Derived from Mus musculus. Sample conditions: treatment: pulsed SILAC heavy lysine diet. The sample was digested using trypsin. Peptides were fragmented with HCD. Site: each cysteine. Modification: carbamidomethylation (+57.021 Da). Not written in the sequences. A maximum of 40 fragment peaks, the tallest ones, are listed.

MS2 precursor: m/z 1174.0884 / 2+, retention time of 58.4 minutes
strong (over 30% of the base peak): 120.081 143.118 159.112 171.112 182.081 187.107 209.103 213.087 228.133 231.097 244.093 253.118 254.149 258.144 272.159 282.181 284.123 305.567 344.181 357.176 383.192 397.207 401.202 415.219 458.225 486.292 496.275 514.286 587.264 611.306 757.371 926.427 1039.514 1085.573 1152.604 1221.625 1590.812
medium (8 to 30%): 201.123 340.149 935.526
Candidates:
1) AVTELNEPLSNEDRNLLSVAY: good, 90%
Chemical formula: C101H163N27O37 | Calculated mass: 2346.1703 Da | Error: -3.4 ppm | Organism: Mus musculus
Matched peaks: 182.081 -> y1, 253.118 -> y2, 935.526 -> y8, 1590.812 -> y14, 171.112 -> b2, 272.159 -> b3, 401.202 -> b4, 514.286 -> b5, 757.371 -> b7, 254.149 -> b3-H2O, 383.192 -> b4-H2O, 496.275 -> b5-H2O, 611.306 -> b6-NH3, 1039.514 -> b19-NH3^2, 143.118 -> a2, 486.292 -> a5, 159.112 -> int(SV-CO), 187.107 -> int(SV), 201.123 -> int(VT), 213.087 -> int(TE-H2O), 228.133 -> int(LN), 231.097 -> int(TE), 244.093 -> int(NE), 258.144 -> int(SVA), 344.181 -> int(TEL), 357.176 -> int(ELN), 458.225 -> int(TELN)